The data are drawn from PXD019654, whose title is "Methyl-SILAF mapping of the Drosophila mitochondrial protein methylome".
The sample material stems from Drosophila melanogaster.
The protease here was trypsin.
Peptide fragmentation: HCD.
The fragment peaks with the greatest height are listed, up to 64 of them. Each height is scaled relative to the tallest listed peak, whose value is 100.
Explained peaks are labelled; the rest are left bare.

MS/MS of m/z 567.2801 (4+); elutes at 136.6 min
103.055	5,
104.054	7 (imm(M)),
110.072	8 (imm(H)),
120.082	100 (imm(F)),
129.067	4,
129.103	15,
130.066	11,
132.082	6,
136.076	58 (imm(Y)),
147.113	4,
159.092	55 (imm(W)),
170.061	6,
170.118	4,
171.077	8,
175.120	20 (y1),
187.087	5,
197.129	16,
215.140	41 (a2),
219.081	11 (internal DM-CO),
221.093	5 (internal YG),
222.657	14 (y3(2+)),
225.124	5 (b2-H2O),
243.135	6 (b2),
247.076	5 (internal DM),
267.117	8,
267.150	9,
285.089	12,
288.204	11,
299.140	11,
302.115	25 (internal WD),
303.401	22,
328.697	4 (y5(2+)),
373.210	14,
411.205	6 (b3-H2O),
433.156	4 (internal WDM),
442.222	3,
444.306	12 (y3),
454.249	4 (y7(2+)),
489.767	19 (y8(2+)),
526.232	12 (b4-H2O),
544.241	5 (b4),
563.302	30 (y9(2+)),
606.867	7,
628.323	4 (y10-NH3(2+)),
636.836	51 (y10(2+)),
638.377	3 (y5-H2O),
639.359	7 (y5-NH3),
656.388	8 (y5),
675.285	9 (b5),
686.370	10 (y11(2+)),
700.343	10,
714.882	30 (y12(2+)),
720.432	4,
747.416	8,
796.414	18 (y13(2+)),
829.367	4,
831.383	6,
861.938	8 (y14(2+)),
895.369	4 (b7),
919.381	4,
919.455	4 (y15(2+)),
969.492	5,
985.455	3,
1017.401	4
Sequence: EIWDMYGVFFANHPDLRR, probability 99%
Modifications: none; Elemental formula: C105H148N28O27S; Error: +5.4 ppm; Intensity explained: 73%; Bonds covered: 13 of 17; Species: Drosophila melanogaster; Neutral mass: 2265.091 Da; Stretches of unproven order: E1-I2, N12-H13, P14-D15, L16-R17